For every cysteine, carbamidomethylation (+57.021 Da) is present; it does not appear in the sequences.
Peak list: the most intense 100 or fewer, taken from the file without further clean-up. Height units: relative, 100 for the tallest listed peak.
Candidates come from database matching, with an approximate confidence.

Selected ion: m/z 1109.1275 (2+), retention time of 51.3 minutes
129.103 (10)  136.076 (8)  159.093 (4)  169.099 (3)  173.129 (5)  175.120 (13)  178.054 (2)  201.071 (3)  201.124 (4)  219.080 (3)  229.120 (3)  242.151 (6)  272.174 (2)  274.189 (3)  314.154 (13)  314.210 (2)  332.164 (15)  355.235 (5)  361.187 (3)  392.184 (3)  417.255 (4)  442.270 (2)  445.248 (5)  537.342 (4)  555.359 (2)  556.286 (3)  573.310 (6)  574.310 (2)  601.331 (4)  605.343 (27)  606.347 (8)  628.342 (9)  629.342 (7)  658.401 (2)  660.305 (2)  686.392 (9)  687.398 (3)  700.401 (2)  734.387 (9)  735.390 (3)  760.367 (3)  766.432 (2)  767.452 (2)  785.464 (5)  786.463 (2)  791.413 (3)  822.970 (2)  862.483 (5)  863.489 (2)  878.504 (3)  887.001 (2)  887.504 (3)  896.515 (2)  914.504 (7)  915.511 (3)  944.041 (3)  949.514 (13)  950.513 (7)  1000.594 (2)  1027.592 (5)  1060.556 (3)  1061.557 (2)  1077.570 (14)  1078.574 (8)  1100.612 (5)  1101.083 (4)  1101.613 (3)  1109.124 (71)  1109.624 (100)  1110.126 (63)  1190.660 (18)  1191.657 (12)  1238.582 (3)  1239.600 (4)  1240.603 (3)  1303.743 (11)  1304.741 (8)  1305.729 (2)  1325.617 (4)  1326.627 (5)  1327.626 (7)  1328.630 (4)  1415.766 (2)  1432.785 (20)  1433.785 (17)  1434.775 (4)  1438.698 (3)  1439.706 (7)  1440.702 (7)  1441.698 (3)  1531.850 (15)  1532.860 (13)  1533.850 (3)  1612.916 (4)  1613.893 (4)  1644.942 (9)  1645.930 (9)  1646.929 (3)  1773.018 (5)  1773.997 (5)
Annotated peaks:
y1: 175.120
y2: 274.189
y5: 605.343
y6: 734.387
y7: 862.483
y8: 949.514
y9: 1077.570
y10: 1190.660
y11: 1303.743
y12: 1432.785
y13: 1531.850
y13 2+: 766.432
y14: 1644.942
y14 2+: 822.970
y15: 1773.018
y15 2+: 887.001
b2: 219.080
b3: 332.164
b4: 445.248
b5: 573.310
b6: 686.392
b7: 785.464
b8: 914.504
b9: 1027.592
b14: 1612.916
y9-NH3: 1060.556
y12-NH3: 1415.766
b2-H2O: 201.071
b3-H2O: 314.154
b5-NH3: 556.286
b7-H2O: 767.452
a4: 417.255
a6: 658.401
parent-NH3 2+: 1100.612
parent 2+: 1109.124
int. PA: 169.099
int. SL-CO: 173.129
int. SL: 201.124
int. VE: 229.120
int. LQ: 242.151
int. SLL: 314.210
int. LLQ: 355.235
int. SLLQ: 442.270
imm. Y: 136.076
b5 M+1: 574.310
y5 M+1: 606.347
b6 M+1: 687.398
y6 M+1: 735.390
b7 M+1: 786.463
y7 M+1: 863.489
y15 2+ M+1: 887.504
b8 M+1: 915.511
y8 M+1: 950.513
y9-NH3 M+1: 1061.557
y9 M+1: 1078.574
parent 2+ M+1: 1109.624
parent 2+ M+2: 1110.126
y10 M+1: 1191.657
y11 M+1: 1304.741
y12 M+1: 1433.785
y13 M+1: 1532.860
y13 M+2: 1533.850
ID: MSLLQLVEILQSKEPAYVR
ID confidence: 0.99
Other possibilities: nothing close
Mass error: +7.5 ppm; Bonds covered: 15 of 18; From protein: Unconventional myosin-Ic (MYO1C, O00159); Position in protein: 606-624; Species: Homo sapiens; Order taken from the database: M1-S2, P15-Y17

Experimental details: The biological material was derived from Homo sapiens. Sample conditions: strain: HUVEC; material: endothelial cell lysate immunoprecipitate; treatment: untreated; time: 0 min; extract: control IP (mouse IgG); method: nanoLC-MS/MS Q Exactive, label-free DDA. Proteins were digested with trypsin. MS/MS fragmentation: HCD.